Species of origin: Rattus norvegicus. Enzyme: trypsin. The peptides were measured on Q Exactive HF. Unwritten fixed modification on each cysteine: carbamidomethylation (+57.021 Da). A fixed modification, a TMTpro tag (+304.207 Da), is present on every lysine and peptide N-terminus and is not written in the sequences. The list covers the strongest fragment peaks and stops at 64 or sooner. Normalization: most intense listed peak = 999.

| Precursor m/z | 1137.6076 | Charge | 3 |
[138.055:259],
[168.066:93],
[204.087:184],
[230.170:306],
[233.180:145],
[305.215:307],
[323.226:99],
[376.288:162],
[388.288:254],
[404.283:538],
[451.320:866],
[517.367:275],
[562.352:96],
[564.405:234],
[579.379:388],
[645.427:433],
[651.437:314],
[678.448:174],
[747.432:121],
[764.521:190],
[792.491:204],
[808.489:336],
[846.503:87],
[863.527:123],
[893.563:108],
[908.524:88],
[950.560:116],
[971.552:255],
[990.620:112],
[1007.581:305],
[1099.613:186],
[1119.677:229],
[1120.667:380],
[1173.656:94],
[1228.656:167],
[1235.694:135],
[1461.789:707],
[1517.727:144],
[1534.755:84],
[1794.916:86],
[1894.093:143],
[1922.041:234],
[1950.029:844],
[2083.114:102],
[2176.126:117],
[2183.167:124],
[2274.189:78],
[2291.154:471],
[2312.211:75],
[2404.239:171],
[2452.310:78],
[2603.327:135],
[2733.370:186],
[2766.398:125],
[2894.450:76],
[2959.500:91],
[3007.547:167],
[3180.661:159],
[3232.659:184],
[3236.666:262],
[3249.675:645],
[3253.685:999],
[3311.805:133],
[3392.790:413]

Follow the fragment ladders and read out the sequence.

Converting the precursor at m/z 1137.6076 (3+) to neutral mass gives 3409.801 Da.

y series (read from the C-terminus; start 19.018, water plus a proton):
y1 451.320: +432.302 = K(+304.21)
y2 579.379: +128.059 = Q
y3 678.448: +99.069 = V
y4 792.491: +114.043 = N
y5 863.527: +71.036 = A
y6 950.560: +87.033 = S
y7 1007.581: +57.021 = G
y8 1120.667: +113.086 = L/I
y9 1235.694: +115.027 = D
y11 1461.789: +226.095 = a gap that could be E + P
y12 1894.093: +432.304 = K(+304.21)
y14 2183.167: +289.074 = a gap that could be C(+57.02) + E
y15 2312.211: +129.044 = E
y17 2603.327: +291.116 = a gap that could be Q + Y
y18 2766.398: +163.071 = Y
y19 2894.450: +128.052 = Q
y20 3007.547: +113.097 = L/I
The gap from the last y ion to the whole peptide (MH+) is 403.26, which corresponds to V with the terminal +304.21

b series, N-terminal residue first, counted from a proton (1.007):
b1 404.283: +403.276 = V with the terminal +304.21
b2 517.367: +113.084 = L/I
b3 645.427: +128.060 = Q
b4 808.489: +163.062 = Y
b5 971.552: +163.063 = Y
b6 1099.613: +128.061 = Q
b7 1228.656: +129.043 = E
b9 1517.727: +289.071 = a gap that could be C(+57.02) + E
b10 1950.029: +432.302 = K(+304.21)
b12 2176.126: +226.097 = a gap that could be E + P
b13 2291.154: +115.028 = D
b14 2404.239: +113.085 = L/I
b 2733.370: +329.131 = a stretch of undetermined residues
From the end of the b ladder to the whole peptide (MH+, less water): 659.43 = a stretch of undetermined residues

Sequence with mass gaps: VLQYYQE<289.071>K<226.097>DLGSANVQK. L stands for leucine or isoleucine, which have the same mass.

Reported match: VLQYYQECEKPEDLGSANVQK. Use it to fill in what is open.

Gap 289.071 -> C[Carbamidomethyl]E (289.073)
Gap 226.097 -> PE (226.095)
Whole peptide: calculated 3409.801 Da, measured 3409.801.

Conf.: 0.99
Assignments: {"whole tag": 305.215, "a1": 376.288, "b1": 404.283, "y1": 451.320, "b2": 517.367, "y2-17": 562.352, "y2": 579.379, "b3": 645.427, "y3": 678.448, "y4": 792.491, "b4": 808.489, "y5-17": 846.503, "y5": 863.527, "y6": 950.560, "b5": 971.552, "y7": 1007.581, "b6": 1099.613, "y8": 1120.667, "b7": 1228.656, "y9": 1235.694, "y11": 1461.789, "b9": 1517.727, "y12": 1894.093, "a10": 1922.041, "b10": 1950.029, "b12": 2176.126, "y14": 2183.167, "b13": 2291.154, "y15": 2312.211, "b14": 2404.239, "y17": 2603.327, "b18": 2733.370, "y18": 2766.398, "y19": 2894.450, "y20": 3007.547}